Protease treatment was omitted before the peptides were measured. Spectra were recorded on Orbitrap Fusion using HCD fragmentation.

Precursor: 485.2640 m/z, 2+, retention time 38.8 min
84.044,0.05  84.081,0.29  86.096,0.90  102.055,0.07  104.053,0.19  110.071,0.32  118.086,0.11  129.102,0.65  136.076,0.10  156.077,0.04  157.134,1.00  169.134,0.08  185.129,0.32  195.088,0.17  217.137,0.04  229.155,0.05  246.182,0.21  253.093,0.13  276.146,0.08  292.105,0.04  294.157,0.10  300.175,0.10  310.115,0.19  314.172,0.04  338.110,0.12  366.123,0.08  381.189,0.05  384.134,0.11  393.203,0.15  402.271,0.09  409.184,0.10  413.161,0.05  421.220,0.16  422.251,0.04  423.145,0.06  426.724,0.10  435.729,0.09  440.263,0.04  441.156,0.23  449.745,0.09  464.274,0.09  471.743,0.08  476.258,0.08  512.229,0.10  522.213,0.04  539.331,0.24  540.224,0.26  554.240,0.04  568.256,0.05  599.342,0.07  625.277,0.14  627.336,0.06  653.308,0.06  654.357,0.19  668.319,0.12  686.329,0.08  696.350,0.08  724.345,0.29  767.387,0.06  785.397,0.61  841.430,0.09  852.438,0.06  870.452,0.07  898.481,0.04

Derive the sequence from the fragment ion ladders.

Converting the precursor at m/z 485.2640 (2+) to neutral mass gives 968.513 Da.

y ladder as read from the C-terminus, with water plus a proton (19.018) as the base:
y1 118.086: +99.068 = V
y2 246.182: +128.096 = K
y 402.271: +156.089 = a gap that could be R, or G + V
y 539.331: +137.060 = H
y 654.357: +115.026 = D
y 785.397: +131.040 = M
y 898.481: +113.084 = L/I
Beyond the last y ion, up to the whole peptide (MH+): 71.04 = A

For the b series, read from the N-terminus and start from a proton (1.007):
b2 185.129: +184.122 = a gap that could be A + L/I
b 568.256: +383.127 = an unresolved gap
b 625.277: +57.021 = G
b 724.345: +99.068 = V
b 852.438: +128.093 = K
The gap from the last b ion to the whole peptide (MH+, less water) is 99.07, which corresponds to V

The peptide matched here is ALMDHGVKV; its mass is calculated as 968.511 Da. The ladders do not distinguish L from I.

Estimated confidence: firm
Fragment matches: {"y1": 118.086, "y2": 246.182, "y4": 402.271, "y5": 539.331, "y6": 654.357, "y7": 785.397, "y7 2+": 393.203, "y8": 898.481, "y8 2+": 449.745, "b2": 185.129, "b5": 568.256, "b6": 625.277, "b7": 724.345, "b8": 852.438, "b8 2+": 426.724, "y2-NH3": 229.155, "y7-H2O": 767.387, "a2": 157.134, "a7": 696.350, "precursor-H2O 2+": 476.258, "int(HG)": 195.088, "int(DH)": 253.093, "int(HGV)": 294.157, "int(DHG)": 310.115, "int(MDH)": 384.134, "int(DHGV)": 409.184, "int(HGVK)": 422.251, "int(MDHG)": 441.156, "K-NH3 immonium": 84.081, "L/I immonium": 86.096, "M immonium": 104.053, "H immonium": 110.071}